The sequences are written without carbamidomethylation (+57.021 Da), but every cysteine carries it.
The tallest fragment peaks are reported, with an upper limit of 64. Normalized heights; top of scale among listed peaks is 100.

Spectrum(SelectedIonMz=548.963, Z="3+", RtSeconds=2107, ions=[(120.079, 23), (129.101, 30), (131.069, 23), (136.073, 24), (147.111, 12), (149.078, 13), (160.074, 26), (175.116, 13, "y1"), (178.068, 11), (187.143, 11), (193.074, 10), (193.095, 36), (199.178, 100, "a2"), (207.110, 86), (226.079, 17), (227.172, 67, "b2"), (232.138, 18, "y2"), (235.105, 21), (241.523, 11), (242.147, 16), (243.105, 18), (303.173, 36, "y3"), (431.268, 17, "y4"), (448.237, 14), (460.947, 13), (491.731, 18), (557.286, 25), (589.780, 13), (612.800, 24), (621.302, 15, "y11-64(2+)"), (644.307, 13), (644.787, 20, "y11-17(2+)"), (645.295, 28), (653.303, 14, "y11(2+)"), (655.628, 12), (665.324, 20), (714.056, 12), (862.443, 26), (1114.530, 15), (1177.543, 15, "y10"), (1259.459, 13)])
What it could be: {"LLIQNQDEM(ox)LKAGR": "50%", "LLIQNQDEM(ox)IKAGR": "50%"}
Precursor neutral mass: 1643.867 Da

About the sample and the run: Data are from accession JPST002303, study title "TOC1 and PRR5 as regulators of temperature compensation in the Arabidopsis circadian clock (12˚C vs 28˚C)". Sample organism: Arabidopsis thaliana. The enzyme used for digestion was trypsin. The measurements used Orbitrap Exploris 480 as the mass spectrometer and HCD for fragmentation.